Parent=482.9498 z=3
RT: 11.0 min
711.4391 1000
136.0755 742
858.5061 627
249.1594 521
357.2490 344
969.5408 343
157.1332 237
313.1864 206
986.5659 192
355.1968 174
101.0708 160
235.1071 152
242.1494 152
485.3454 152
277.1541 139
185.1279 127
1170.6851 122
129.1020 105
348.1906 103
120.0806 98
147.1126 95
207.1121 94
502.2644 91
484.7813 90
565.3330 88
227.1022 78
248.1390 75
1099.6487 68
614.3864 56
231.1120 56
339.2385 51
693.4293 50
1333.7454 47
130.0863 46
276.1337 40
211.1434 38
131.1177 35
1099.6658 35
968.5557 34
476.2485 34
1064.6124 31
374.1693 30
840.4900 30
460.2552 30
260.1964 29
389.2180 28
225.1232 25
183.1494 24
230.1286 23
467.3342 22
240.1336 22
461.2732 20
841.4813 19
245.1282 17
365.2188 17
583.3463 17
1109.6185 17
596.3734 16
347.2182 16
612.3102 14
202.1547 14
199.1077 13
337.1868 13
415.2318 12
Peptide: LYALQFPEKPLK (0.99)
Theoretical neutral mass: 1445.8282 Da
Cleavages seen: 11 of 11
Measured neutral mass: 1445.828 Da
Residues whose order the peaks leave open: none
Assignments: 101.0708 [imm(Q)]; 120.0806 [imm(F)]; 129.1020 [y1-H2O]; 130.0863 [y1-NH3]; 136.0755 [imm(Y)]; 147.1126 [y1]; 157.1332 [int. AL-CO]; 183.1494 [int. PL-CO]; 185.1279 [int. AL]; 199.1077 [int. PE-CO]; 207.1121 [int. YA-CO]; 211.1434 [int. PL]; 227.1022 [int. PE]; 235.1071 [int. YA]; 242.1494 [int. LQ]; 245.1282 [int. FP]; 248.1390 [int. QF-CO]; 249.1594 [a2]; 260.1964 [y2]; 276.1337 [int. QF]; 277.1541 [b2]; 313.1864 [int. ALQ]; 337.1868 [int. PEK-H2O]; 339.2385 [y3-H2O]; 347.2182 [y6-H2O^2]; 348.1906 [b3]; 355.1968 [int. PEK]; 357.2490 [y3]; 374.1693 [int. FPE]; 389.2180 [int. LQF]; 460.2552 [int. ALQF]; 461.2732 [b4]; 467.3342 [y4-H2O]; 476.2485 [int. YALQ]; 484.7813 [y8-H2O^2]; 485.3454 [y4]; 502.2644 [int. FPEK]; 565.3330 [int. PEKPL]; 596.3734 [y5-H2O]; 614.3864 [y5]; 693.4293 [y6-H2O]; 711.4391 [y6]; 840.4900 [y7-H2O]; 841.4813 [y7-NH3]; 858.5061 [y7]; 968.5557 [y8-H2O]; 969.5408 [y8-NH3]; 986.5659 [y8]; 1099.6487 [y9]; 1170.6851 [y10]; 1333.7454 [y11]

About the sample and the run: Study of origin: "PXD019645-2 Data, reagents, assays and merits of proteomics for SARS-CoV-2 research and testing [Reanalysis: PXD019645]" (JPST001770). The proteins were cleaved with trypsin. Instrument used: Orbitrap Fusion Lumos.